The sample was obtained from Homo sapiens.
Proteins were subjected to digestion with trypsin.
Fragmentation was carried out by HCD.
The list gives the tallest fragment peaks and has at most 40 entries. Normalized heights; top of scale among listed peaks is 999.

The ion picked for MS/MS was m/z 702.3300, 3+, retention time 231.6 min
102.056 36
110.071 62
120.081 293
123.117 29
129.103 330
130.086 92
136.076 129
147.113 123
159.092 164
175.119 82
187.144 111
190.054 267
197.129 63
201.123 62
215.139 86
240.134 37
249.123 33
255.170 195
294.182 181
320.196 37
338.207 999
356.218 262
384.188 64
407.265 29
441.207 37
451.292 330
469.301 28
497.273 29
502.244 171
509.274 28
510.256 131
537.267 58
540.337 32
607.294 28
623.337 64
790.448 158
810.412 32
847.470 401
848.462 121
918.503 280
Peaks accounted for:
102.06,E immonium
120.08,F immonium
129.10,y1-H2O
130.09,y1-NH3
147.11,y1
159.09,W immonium
294.18,y2
510.26,y4
623.34,y5
Sequence: [Carbamyl]-M[Oxidation]FTSEKGVVEEWLSEFK
Reliability: strong, 90%
Close rivals: nothing close
Mods: carbamylation on the N-terminus and oxidation on M1
Error: -6.7 ppm
Share of listed intensity explained: 25%
Bonds covered: 4 of 16
Measured neutral mass: 2103.968 Da
Residues the ladder does not order: M1-W12, S14-E15